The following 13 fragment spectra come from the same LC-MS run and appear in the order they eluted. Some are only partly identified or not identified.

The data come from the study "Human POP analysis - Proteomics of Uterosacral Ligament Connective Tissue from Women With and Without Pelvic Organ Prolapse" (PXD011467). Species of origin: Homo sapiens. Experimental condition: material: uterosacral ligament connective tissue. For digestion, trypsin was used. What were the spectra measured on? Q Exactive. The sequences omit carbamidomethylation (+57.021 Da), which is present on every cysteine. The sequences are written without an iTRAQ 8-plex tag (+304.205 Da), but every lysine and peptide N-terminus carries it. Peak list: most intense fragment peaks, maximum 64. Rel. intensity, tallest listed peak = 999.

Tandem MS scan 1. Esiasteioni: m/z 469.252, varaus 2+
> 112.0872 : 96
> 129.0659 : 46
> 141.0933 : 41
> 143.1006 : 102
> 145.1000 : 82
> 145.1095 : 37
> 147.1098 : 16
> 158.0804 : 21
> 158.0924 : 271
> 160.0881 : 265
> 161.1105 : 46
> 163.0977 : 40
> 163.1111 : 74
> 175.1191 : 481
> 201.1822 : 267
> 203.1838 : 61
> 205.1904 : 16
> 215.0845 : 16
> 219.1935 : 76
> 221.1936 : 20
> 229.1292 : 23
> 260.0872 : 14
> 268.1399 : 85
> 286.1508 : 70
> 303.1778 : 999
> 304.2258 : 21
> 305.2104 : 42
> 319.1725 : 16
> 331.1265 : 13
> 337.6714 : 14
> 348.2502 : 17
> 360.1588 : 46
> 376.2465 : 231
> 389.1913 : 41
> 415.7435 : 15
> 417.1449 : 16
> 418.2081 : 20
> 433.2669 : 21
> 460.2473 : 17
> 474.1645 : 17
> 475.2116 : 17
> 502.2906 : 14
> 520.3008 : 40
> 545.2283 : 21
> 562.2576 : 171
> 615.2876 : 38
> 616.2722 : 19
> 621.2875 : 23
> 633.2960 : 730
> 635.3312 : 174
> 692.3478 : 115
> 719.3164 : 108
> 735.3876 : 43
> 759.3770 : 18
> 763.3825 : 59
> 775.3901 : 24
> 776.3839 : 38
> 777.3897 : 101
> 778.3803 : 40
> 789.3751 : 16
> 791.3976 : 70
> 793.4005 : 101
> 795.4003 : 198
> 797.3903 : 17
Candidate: AGSDGAR
Estimated confidence: 0.75
Could also be: none in contention
Labelled peaks: 175.12 y1 | 303.18 y3 | 418.21 y4 | 562.26 y6 | 376.25 b1 | 433.27 b2 | 520.30 b3 | 635.33 b4 | 692.35 b5 | 763.38 b6 | 158.09 y1-17 | 229.13 y2-17 | 286.15 y3-17 | 545.23 y6-17 | 502.29 b3-18 | 348.25 a1 | 735.39 a6 | 460.25 precursor-18(2+) | 129.07 GA internal | 260.09 GSD internal | 331.13 SDGA internal | 112.09 immonium R-17 | 305.21 intact tag

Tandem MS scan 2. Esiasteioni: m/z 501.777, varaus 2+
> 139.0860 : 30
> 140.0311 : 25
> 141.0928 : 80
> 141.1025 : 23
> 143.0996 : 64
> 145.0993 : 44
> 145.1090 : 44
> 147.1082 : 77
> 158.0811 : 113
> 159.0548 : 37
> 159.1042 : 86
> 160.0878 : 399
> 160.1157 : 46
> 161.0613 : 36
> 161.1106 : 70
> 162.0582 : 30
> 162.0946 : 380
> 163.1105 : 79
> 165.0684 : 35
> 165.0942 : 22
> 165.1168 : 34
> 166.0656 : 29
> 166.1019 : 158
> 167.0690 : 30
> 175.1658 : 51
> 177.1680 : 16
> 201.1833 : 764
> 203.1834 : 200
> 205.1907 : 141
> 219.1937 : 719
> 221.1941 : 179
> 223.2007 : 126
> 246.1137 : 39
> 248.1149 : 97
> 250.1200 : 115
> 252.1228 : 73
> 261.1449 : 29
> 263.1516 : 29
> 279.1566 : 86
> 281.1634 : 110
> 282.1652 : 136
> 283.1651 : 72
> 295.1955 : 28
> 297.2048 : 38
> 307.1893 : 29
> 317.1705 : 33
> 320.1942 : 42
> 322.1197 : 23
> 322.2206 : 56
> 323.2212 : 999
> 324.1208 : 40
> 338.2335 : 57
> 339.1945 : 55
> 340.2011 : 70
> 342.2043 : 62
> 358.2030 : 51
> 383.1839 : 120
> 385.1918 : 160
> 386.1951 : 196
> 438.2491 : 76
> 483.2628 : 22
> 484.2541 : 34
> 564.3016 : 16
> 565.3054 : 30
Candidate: no reliable match

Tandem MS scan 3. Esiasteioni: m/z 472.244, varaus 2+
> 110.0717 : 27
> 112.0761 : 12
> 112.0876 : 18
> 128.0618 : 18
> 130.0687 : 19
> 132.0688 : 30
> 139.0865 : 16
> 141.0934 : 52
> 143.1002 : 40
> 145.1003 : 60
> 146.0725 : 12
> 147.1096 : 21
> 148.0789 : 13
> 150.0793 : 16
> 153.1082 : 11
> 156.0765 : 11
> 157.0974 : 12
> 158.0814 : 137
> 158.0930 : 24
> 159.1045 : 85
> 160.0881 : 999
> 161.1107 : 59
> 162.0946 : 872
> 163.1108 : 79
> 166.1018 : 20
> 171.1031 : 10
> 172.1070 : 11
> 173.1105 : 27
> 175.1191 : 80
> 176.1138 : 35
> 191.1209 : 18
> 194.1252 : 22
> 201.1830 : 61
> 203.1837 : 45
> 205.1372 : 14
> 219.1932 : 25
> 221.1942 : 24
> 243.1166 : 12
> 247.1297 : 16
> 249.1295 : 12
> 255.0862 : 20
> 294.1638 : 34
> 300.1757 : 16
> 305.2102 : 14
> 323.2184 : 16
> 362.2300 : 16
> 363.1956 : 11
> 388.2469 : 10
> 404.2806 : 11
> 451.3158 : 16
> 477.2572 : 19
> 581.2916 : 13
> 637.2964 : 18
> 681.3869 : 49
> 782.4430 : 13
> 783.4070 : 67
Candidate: none found

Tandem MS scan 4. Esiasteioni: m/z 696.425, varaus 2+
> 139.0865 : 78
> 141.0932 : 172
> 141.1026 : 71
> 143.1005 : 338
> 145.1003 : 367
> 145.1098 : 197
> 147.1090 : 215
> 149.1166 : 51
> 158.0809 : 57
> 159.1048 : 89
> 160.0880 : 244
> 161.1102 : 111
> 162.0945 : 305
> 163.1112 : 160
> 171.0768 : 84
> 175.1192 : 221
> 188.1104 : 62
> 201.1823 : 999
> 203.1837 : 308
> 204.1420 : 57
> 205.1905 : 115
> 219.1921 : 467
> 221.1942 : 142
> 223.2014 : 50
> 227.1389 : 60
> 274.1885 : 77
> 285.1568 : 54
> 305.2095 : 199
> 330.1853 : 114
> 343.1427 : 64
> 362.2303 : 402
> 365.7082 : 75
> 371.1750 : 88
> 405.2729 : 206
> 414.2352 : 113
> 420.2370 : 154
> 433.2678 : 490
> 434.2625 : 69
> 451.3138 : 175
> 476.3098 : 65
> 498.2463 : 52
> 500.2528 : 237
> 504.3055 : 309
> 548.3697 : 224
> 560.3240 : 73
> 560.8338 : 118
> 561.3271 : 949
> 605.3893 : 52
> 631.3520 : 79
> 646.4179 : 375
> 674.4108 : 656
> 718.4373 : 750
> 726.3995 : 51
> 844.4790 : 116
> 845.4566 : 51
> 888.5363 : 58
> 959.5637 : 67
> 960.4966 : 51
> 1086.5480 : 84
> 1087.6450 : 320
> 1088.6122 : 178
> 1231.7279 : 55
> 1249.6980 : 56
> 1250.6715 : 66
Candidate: GAPGVTGPK
Estimated confidence: 0.60
Could also be: none in contention
Labelled peaks: 451.31 y1 | 548.37 y2 | 605.39 y3 | 959.56 y7 | 362.23 b1 | 433.27 b2 | 844.48 b7 | 405.27 a2 | 305.21 intact tag

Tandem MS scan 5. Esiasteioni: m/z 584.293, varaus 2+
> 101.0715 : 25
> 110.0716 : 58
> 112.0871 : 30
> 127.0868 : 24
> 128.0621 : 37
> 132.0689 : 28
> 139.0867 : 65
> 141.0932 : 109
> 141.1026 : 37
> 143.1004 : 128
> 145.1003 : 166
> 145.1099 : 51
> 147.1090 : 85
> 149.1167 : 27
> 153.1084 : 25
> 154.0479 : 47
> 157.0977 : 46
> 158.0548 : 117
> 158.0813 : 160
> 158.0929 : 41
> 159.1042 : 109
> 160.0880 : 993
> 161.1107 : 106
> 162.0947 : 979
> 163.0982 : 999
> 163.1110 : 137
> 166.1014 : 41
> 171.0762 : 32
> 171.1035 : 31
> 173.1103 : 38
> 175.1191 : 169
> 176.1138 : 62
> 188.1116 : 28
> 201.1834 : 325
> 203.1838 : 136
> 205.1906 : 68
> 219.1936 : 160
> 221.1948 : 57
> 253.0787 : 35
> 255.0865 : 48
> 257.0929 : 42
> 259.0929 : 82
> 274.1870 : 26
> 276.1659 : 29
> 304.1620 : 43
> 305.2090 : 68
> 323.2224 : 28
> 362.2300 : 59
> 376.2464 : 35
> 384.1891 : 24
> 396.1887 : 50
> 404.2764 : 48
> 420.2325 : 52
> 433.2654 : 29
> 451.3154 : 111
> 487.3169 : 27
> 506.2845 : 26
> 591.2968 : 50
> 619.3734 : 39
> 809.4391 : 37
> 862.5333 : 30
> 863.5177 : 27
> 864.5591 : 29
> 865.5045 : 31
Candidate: no confident match

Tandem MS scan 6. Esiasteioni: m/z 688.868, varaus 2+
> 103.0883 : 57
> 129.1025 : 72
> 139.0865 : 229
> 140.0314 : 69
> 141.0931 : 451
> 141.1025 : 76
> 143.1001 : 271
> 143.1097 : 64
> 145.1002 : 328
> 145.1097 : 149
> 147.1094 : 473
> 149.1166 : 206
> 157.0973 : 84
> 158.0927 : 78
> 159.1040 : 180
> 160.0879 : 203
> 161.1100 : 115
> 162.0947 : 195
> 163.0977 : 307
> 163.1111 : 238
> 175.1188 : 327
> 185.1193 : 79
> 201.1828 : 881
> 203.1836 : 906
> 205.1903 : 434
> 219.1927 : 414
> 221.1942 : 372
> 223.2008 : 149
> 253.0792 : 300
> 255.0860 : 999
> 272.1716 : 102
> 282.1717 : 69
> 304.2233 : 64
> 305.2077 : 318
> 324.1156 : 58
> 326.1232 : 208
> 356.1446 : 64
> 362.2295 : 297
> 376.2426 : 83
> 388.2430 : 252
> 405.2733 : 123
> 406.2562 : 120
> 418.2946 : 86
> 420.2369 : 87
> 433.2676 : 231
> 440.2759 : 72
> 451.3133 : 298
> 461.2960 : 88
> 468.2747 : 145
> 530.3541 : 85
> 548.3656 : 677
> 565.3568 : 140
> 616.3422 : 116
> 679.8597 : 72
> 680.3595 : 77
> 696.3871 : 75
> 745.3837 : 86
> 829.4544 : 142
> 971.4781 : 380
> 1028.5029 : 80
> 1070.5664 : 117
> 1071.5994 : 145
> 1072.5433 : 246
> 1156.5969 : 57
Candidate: TPEELQAER
Estimated confidence: 0.65
Could also be: none in contention
Labelled peaks: 175.12 y1 | 616.34 y5 | 745.38 y6 | 971.48 y8 | 406.26 b1 | 158.09 y1-17 | 679.86 precursor-18(2+) | 680.36 precursor-17(2+)

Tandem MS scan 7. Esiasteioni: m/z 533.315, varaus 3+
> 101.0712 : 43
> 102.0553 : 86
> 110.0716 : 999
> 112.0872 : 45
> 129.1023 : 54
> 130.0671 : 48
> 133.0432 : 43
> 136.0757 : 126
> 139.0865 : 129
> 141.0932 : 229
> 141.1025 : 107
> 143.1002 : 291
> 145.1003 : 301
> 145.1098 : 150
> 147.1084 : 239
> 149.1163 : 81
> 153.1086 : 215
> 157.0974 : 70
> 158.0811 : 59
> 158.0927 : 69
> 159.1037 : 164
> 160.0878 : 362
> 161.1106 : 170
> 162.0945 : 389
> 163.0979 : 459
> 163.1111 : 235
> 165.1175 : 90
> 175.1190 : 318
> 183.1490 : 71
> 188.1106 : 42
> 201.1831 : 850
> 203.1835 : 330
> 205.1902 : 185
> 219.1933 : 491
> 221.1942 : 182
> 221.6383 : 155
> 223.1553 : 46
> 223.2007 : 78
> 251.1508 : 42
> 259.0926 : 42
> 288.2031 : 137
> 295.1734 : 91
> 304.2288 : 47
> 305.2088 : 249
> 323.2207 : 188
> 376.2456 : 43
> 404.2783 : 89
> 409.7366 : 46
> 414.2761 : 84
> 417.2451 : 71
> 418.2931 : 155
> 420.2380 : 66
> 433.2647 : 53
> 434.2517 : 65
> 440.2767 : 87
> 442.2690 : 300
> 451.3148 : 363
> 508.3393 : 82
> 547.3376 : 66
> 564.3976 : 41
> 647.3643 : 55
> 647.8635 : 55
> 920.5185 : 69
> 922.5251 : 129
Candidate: not identified

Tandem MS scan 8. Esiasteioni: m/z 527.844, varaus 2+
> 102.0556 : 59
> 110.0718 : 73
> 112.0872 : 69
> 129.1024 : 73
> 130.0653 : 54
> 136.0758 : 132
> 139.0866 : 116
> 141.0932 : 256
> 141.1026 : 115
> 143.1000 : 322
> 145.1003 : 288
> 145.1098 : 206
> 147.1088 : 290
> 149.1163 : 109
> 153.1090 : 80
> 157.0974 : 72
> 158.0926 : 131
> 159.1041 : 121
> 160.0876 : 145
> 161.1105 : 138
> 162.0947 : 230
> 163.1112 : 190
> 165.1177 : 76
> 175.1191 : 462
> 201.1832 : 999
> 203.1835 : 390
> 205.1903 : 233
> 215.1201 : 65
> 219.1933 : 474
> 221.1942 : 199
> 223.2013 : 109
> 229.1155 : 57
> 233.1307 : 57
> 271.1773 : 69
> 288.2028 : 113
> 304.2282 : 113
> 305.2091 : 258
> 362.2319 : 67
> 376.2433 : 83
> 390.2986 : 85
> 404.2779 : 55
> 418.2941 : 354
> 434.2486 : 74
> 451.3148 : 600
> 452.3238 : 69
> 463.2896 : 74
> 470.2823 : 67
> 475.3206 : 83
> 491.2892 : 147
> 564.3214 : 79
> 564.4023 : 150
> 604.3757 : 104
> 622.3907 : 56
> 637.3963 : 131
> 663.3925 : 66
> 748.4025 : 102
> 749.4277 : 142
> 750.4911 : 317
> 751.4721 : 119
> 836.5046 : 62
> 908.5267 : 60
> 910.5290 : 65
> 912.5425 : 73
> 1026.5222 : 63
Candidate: unassigned

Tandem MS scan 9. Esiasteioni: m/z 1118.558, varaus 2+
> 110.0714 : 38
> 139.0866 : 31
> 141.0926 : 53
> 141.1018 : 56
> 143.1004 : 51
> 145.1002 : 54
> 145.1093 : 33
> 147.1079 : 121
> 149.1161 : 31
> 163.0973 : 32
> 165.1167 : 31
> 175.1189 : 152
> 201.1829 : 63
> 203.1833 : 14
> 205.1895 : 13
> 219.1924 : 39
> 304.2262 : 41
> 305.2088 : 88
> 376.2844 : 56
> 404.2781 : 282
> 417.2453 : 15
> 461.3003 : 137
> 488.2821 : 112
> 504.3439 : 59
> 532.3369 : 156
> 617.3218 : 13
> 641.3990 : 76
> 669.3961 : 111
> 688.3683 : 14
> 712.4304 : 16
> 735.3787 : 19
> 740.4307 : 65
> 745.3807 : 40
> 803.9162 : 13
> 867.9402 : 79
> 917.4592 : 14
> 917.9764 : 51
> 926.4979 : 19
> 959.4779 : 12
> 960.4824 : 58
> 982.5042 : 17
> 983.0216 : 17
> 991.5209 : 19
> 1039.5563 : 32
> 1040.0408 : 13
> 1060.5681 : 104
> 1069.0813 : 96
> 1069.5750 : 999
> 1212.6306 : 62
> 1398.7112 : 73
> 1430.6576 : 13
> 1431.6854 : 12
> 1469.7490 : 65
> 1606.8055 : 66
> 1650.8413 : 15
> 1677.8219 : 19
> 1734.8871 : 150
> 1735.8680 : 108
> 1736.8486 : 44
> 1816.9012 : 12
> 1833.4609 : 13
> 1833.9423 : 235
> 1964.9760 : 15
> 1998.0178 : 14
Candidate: none found

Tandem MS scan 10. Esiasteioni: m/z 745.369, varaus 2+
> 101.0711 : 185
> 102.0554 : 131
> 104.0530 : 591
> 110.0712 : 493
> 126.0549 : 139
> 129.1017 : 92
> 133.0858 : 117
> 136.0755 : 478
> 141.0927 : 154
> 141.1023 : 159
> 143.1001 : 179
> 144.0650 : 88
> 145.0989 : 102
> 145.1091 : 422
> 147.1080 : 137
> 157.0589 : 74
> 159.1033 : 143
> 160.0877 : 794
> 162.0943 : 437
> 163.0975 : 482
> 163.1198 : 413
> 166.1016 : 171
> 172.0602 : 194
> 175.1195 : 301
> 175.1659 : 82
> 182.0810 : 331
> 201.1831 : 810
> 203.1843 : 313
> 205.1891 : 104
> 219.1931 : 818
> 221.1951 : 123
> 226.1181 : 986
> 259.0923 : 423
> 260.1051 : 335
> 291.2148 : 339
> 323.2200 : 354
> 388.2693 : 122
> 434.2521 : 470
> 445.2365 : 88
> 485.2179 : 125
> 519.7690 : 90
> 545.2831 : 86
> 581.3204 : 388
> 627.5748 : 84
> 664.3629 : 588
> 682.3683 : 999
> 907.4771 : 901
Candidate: none found

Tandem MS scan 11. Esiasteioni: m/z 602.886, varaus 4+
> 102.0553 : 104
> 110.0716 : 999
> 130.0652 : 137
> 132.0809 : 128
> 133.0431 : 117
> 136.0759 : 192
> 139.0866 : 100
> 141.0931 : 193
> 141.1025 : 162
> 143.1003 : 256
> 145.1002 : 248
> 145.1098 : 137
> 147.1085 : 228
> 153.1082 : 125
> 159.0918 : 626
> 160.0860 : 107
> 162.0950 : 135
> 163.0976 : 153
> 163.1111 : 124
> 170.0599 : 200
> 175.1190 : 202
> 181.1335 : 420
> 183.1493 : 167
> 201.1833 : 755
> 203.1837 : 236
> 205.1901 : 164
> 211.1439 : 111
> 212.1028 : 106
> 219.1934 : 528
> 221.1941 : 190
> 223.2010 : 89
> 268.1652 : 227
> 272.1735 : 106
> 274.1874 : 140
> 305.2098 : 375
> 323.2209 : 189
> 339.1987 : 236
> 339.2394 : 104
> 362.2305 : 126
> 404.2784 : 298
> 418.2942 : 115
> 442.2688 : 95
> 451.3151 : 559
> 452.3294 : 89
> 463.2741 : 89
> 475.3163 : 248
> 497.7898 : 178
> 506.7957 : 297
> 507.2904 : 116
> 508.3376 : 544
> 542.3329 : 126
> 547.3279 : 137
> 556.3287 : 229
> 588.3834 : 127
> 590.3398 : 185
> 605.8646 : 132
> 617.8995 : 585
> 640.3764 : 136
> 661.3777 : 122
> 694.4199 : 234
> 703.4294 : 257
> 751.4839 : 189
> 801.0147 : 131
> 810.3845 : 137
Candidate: unknown

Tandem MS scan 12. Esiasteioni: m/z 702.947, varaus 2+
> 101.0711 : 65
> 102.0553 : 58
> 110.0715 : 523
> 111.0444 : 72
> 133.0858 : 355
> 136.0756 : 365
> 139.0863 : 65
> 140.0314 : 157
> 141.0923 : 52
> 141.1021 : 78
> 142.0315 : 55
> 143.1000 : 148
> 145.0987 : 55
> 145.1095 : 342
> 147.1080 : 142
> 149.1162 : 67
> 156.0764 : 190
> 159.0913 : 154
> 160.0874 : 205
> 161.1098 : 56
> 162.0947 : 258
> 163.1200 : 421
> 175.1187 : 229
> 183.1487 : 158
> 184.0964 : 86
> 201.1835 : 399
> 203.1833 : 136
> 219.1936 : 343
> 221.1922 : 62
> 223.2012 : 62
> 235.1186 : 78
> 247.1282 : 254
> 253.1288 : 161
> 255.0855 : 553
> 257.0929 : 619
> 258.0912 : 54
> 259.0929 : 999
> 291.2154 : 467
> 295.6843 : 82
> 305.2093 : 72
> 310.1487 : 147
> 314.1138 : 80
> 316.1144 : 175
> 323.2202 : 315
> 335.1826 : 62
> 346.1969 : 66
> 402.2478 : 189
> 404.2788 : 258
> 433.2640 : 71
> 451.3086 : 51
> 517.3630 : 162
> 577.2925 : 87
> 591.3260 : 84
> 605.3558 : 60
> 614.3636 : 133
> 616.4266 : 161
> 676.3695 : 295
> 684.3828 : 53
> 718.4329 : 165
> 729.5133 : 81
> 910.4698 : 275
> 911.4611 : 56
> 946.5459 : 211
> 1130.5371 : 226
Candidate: no reliable match

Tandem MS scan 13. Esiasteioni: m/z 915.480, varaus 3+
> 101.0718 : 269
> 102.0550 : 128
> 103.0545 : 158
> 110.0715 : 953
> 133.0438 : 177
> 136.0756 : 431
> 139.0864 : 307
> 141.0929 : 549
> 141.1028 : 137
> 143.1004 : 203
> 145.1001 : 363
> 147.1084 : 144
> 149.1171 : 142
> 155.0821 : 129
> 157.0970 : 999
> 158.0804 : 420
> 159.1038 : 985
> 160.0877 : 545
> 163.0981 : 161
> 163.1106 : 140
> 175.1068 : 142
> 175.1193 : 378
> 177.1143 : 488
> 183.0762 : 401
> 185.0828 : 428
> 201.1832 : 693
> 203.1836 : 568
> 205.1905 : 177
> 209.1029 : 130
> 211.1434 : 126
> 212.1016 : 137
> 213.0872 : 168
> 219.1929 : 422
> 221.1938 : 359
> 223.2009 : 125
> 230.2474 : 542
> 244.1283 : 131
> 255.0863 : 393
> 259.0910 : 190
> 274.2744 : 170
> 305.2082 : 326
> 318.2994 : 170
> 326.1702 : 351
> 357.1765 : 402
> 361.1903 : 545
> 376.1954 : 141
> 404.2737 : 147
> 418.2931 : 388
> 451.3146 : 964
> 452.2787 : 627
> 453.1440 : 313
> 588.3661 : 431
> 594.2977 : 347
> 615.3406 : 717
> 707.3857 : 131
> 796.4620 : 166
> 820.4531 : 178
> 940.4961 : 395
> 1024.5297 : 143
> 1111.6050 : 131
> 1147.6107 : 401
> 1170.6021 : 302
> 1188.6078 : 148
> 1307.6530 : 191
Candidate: none found